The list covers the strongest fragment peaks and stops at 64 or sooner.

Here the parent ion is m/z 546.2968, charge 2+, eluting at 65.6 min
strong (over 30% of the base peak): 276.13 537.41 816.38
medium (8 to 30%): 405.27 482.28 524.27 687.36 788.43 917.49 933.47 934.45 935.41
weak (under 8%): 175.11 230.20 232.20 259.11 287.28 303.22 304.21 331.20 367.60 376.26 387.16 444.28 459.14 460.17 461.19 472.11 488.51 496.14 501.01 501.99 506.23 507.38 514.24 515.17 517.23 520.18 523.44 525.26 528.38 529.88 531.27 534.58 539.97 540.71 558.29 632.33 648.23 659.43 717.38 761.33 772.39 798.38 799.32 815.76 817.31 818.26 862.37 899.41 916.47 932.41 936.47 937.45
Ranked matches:
1) (tmt)-TLNEETR | firm, 99%
Monoisotopic mass: 1090.5821 Da; Error: -2.8 ppm; Matched intensity: 62%; Bond coverage: 6 of 6; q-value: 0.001; Protein match: ATPase family AAA domain-containing protein 3A (Atad3a, Q3KRE0); Protein's organism: Rattus norvegicus; Observed mass: 1090.579 Da; Order taken from the database: none
Matched peaks: 175.11 y1; 276.13 y2; 331.20 b1; 405.27 y3; 444.28 b2; 537.41 precursor-H2O++; 558.29 b3; 648.23 y5; 687.36 b4; 761.33 y6; 788.43 a5; 799.32 b5-NH3; 816.38 b5; 817.31 b5 iso1; 899.41 b6-H2O; 917.49 b6

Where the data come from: The sample derives from Rattus norvegicus. Recorded for this sample: strain: Han Wistar (RjHan:WI); time: 12 weeks on diet; diet: CDAA and CSAA animals mixed in one TMT plex. For digestion, trypsin was used. For these measurements the instrument was Orbitrap Fusion Lumos and fragmentation was done by CID. Expect fragment mass errors of up to 0.5 m/z.